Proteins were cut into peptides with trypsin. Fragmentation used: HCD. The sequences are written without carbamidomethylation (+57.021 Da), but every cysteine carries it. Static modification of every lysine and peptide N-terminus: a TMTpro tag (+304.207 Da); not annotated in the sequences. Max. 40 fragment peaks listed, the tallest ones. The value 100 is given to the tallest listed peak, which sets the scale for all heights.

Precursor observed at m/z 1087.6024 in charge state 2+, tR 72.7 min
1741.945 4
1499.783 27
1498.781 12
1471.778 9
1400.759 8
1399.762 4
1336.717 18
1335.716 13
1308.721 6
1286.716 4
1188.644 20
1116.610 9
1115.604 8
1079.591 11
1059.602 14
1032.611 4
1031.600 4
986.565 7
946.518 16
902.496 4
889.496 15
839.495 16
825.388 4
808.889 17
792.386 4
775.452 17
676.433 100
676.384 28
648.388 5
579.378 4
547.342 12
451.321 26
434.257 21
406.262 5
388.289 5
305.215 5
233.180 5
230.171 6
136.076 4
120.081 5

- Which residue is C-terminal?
  Lysine, i.e. K.

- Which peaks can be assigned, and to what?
  * 120.081 = immonium F
* 136.076 = immonium Y
* 305.215 = cleaved tag
* 406.262 = a1
* 434.257 = b1
* 451.321 = y1
* 547.342 = b2
* 579.378 = y2
* 648.388 = a3
* 676.384 = b3
* 676.433 = y3
* 775.452 = b4
* 839.495 = y4
* 889.496 = b5
* 946.518 = b6
* 986.565 = y5
* 1031.600 = a7
* 1032.611 = a7 13C
* 1059.602 = b7
* 1115.604 = y6
* 1116.610 = y6 13C
* 1188.644 = b8
* 1335.716 = b9
* 1336.717 = b9 13C
* 1399.762 = y9
* 1498.781 = b10

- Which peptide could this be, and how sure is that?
  ELEVNGIEFYPQK (99%)

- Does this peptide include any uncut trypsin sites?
  Missed cleavages: none.

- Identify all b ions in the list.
  b1, b2, b3, b4, b5, b6, b7, b8, b9 and b10.

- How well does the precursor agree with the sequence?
  m/z calculated: 1087.6031. Resulting error: -0.6 ppm.

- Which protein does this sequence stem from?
  Neuronal-specific septin-3 (Septin3, Q9Z1S5), residues 227 to 239.